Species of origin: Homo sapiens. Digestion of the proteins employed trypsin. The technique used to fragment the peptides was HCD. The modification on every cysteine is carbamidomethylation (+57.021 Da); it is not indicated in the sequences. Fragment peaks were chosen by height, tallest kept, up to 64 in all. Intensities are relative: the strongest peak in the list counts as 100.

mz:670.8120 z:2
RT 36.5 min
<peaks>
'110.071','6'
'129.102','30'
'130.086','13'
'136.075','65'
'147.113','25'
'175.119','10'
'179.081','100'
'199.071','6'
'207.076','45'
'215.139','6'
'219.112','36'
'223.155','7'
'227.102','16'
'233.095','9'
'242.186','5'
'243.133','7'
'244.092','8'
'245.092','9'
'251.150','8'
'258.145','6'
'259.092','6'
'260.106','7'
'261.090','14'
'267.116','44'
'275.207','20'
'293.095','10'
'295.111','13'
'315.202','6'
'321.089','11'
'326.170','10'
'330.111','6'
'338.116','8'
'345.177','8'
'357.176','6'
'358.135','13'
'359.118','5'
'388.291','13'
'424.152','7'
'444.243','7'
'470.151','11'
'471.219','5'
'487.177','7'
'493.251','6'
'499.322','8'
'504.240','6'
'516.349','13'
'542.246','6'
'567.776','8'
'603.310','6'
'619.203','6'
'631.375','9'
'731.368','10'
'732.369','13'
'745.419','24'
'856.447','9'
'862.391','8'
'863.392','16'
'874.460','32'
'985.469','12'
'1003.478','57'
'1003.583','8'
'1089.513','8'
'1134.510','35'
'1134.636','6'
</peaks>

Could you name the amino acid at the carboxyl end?
Lysine [K].

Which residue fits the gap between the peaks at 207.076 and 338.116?
The observed gap, 131.040, agrees with the residue mass of methionine (M), 131.040.

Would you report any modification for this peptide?
Yes, it carries carbamylation on the N-terminus.

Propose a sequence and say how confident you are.
(carb)-YMEENDQLKK (secure, 99%)

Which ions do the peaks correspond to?
129.102 [y1-H2O], 130.086 [y1-NH3], 136.075 [Y immonium], 147.113 [y1], 179.081 [a1], 207.076 [b1], 233.095 [ME-CO internal], 242.186 [LK internal], 244.092 [EN internal], 259.092 [EE internal], 261.090 [ME internal], 275.207 [y2], 338.116 [b2], 357.176 [DQL internal], 358.135 [NDQ internal], 359.118 [END internal], 388.291 [y3], 471.219 [NDQL internal], 487.177 [ENDQ internal], 493.251 [y8-H2O²⁺], 499.322 [y4-NH3], 516.349 [y4], 567.776 [y9²⁺], 631.375 [y5], 745.419 [y6], 856.447 [y7-H2O], 874.460 [y7]

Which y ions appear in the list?
y1, y2, y3, y4, y5, y6, y7 and y9.

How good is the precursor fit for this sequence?
The calculated m/z comes out at 670.8112, for an error of +1.2 ppm.